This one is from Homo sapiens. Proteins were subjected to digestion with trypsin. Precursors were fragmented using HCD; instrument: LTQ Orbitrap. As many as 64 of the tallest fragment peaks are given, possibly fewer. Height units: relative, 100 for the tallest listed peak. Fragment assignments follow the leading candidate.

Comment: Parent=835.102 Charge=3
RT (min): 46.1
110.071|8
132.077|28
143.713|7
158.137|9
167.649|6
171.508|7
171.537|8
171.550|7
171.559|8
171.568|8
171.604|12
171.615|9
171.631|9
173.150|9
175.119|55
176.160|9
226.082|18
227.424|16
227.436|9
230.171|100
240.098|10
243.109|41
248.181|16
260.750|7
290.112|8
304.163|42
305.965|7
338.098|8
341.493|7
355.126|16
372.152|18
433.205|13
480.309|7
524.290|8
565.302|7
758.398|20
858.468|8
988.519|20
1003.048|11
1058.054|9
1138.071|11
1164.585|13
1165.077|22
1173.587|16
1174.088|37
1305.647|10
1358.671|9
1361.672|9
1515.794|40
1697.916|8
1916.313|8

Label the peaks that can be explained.
- y1, 175.119
- b2-NH3, 226.082
- intact tag, 230.171
- b2, 243.109
- y2, 304.163
- b3-NH3, 355.126
- b3, 372.152
- y3, 433.205
- y6 2+, 524.290
- y10 2+, 758.398
- b6, 988.519
- y13-NH3 2+, 1058.054
- b15 2+, 1165.077
- y8, 1305.647
- y10, 1515.794

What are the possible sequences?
{"NQEQMK[TMT6plex]PLEEK[TMT6plex]QEEER": "99%"}

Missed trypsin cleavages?
Yes, 1; the enzyme did not cut after K11.

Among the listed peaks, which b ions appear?
b2, b3, b6 and b15.

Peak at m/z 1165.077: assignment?
The signal at m/z 1165.077 is annotated b15 2+: the first 15 residues (NQEQMKPLEEKQEEE), charge 2+.